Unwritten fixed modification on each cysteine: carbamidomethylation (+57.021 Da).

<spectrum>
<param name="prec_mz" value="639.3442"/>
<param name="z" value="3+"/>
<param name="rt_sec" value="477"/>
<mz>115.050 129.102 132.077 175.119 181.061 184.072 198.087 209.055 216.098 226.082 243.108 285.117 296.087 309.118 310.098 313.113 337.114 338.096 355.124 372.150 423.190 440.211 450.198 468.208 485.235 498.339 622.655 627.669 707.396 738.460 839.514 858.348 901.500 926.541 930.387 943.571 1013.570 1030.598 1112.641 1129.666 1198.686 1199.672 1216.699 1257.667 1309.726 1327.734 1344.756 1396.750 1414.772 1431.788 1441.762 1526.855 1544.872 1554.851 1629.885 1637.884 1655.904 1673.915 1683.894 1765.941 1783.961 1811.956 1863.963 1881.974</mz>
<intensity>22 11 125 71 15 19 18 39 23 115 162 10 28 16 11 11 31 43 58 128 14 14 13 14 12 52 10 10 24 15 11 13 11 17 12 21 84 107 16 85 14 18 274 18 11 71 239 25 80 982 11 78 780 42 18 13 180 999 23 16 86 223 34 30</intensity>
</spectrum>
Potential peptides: {"NQELSQSVSSTTRPLLR": "firm, 99%"}
Modified residues: none; Molecular formula: C79H138N26O29; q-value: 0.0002; Residues the ladder does not order: N1-Q2, S10-R13, P14-L16
Ion assignments: 175.119 is y1 | 498.339 is y4 | 943.571 is y8 | 1030.598 is y9 | 1129.666 is y10 | 1216.699 is y11 | 1344.756 is y12 | 1431.788 is y13 | 1544.872 is y14 | 1673.915 is y15 | 243.108 is b2 | 372.150 is b3 | 485.235 is b4 | 738.460 is y6-17 | 839.514 is y7-17 | 926.541 is y8-17 | 1013.570 is y9-17 | 1112.641 is y10-17 | 1198.686 is y11-18 | 1199.672 is y11-17 | 1327.734 is y12-17 | 1414.772 is y13-17 | 707.396 is y13-18^2 | 1526.855 is y14-18 | 1655.904 is y15-18 | 1783.961 is y16-18 | 226.082 is b2-17 | 355.124 is b3-17 | 468.208 is b4-17 | 198.087 is internal-SQ-18 | 216.098 is internal-SQ

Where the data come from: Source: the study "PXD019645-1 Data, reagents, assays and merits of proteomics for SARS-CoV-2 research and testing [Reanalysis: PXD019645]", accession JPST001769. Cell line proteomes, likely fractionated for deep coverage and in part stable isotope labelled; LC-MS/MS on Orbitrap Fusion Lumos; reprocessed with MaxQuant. Cleavage enzyme: trypsin. The data come from Orbitrap Fusion Lumos.